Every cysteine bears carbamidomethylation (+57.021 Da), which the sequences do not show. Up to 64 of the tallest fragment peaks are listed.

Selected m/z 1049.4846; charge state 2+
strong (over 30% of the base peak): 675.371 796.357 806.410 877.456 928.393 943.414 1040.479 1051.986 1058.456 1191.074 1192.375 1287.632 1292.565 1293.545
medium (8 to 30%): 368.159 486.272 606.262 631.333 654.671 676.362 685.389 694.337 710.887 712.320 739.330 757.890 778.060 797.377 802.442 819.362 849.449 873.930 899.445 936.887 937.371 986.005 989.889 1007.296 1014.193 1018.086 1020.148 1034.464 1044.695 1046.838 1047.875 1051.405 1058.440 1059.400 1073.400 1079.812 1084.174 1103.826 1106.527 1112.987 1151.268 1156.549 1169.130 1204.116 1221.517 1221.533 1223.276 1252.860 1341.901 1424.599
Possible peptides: {"ILGYDLMAYDFGGQSEYR": "90%"}
Molecular formula: C95H136N22O30S
Mass error: +1.6 ppm
Matched intensity: 32%
Cleavages seen: 7 of 17
From protein: Uncharacterized protein (NEF87_003044, A0ABY6HW21)
Taxon: Candidatus Lokiarchaeum
Measured neutral mass: 2096.955 Da
Residues the ladder does not order: I1-L6, G13-R18
Ions assigned: 675.371 b6; 739.330 y6; 796.357 y7; 806.410 b7; 849.449 a8; 877.456 b8; 943.414 y8; 1040.479 prec-H2O++; 1058.456 y9; 1221.517 y10; 1292.565 y11

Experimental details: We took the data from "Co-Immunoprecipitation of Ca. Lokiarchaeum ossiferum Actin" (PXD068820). Source species: Candidatus Lokiarchaeum ossiferum. Sample conditions: material: formaldehyde-crosslinked cell lysate; treatment: IgG beads (control); extract: immunoprecipitation, on-bead digest. Digest: trypsin. The instrument was timsTOF HT.